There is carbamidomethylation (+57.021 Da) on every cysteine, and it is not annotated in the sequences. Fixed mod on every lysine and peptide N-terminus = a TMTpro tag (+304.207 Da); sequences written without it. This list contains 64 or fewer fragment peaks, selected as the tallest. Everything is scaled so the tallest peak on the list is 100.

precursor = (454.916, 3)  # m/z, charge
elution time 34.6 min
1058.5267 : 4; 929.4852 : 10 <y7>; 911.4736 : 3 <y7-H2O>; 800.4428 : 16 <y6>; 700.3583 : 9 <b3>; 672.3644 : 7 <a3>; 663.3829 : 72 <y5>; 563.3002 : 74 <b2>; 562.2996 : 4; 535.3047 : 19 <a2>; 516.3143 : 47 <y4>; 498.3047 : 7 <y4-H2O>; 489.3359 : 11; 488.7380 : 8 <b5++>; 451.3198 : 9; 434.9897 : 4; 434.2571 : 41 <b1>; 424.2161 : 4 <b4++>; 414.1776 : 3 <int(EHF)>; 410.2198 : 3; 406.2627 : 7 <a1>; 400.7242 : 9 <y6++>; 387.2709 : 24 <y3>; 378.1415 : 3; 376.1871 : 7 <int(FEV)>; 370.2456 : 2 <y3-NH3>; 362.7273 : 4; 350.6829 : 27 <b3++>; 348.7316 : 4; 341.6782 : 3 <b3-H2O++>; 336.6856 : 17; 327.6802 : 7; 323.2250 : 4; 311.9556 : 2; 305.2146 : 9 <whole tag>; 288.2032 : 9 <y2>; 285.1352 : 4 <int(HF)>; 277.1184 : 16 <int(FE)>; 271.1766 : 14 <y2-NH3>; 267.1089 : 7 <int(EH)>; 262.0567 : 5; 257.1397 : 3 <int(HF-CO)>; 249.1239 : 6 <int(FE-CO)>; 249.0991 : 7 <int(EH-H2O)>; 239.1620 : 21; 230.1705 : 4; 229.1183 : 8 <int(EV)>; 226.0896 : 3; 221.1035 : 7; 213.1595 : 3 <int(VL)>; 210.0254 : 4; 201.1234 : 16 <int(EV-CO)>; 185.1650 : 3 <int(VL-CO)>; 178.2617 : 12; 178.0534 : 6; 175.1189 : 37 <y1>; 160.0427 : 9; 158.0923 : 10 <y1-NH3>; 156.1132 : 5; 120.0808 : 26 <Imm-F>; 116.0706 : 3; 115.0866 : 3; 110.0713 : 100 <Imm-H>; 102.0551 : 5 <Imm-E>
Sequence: EEHFEVLR
Est. probability: 99%
PTMs: only the fixed ones; Formula: C55[13C]7H96N14[15N]2O18; Calculated mass: 1361.7264 Da; Matched intensity: 81%; Backbone bonds with an ion: 7 of 7; Protein: Titin (Ttn, A2ASS6); Location: 916-923; Organism: Mus musculus; Observed mass: 1361.726 Da

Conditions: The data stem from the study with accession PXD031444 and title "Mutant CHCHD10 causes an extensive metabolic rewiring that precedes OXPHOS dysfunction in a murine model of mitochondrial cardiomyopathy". The sample was sourced from Mus musculus. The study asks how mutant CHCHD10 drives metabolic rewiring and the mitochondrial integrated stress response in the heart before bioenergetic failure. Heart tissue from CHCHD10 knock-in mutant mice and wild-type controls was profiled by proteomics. The sample: material: heart. The peptides come from proteins digested with trypsin. Instrument: Orbitrap Fusion Lumos (fragmentation by HCD).